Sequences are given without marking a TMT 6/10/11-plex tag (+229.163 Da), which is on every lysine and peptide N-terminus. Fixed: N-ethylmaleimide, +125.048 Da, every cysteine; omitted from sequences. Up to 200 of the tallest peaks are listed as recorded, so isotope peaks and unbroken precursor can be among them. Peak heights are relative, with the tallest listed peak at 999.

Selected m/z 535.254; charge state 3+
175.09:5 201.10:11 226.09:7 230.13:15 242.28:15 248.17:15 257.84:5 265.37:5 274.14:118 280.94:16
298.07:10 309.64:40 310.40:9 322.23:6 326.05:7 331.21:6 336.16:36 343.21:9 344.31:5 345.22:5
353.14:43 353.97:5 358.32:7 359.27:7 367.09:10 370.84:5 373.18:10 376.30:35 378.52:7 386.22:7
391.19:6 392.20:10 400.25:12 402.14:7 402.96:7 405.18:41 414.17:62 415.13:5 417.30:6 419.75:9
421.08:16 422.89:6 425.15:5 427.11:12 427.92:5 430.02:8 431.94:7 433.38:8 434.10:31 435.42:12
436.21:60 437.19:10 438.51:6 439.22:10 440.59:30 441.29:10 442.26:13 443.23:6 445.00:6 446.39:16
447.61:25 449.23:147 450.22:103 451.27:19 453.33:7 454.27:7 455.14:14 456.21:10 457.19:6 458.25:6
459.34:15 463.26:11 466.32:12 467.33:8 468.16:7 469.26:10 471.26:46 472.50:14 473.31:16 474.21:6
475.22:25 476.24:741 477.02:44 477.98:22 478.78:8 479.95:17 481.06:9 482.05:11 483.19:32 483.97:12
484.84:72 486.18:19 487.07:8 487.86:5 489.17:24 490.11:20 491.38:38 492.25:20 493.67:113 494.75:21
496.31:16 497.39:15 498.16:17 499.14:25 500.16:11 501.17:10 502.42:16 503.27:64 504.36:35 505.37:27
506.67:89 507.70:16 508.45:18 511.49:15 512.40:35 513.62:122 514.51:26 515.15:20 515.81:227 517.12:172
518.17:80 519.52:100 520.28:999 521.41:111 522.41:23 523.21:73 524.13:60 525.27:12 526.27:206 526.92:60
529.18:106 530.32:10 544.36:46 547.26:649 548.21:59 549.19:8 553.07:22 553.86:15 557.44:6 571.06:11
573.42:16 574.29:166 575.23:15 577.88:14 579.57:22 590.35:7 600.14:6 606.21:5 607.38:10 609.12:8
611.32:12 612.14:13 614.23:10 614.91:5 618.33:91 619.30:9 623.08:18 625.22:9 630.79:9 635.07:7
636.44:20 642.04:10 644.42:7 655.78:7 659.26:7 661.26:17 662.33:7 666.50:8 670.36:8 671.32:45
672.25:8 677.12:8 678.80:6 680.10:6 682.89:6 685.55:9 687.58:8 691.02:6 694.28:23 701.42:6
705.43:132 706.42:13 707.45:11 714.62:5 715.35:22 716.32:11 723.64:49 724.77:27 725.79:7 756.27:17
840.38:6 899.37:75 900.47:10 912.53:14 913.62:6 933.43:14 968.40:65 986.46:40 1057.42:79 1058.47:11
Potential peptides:
1. TQDPCSAPQM[+15.9949]R [firm, 99%]
Formula: C62[13C]4H107N18[15N]O23S2
Calculated mass: 1602.7333 Da
Backbone bonds with an ion: 6 of 10
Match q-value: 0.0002
Precursor neutral mass: 1602.740 Da
Labelled peaks:
ion	m/z
b7-H2O++	520.28
y4	547.26
y8++	515.81
b3	574.29
y6	705.43
y4++	274.14
b6++	493.67
y5	618.33
y8-H2O++	506.67
b7	1057.42
b5	899.37
b6-H2O	968.40
y4 13C	548.21
b4	671.32
y6++	353.14
y5++	309.64
b6	986.46
b10++	715.35
b3 13C	575.23
y6 13C	706.42
b7 13C	1058.47
b5 13C	900.47
y5 13C	619.30
b4 13C	672.25

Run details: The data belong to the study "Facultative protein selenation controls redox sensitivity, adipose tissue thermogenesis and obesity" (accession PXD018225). Source organism: Mus musculus. Protease for the digest: trypsin. Instrument: LTQ Orbitrap Velos; fragmentation: CID. Low-resolution MS/MS; allow 0.5 m/z on fragment masses.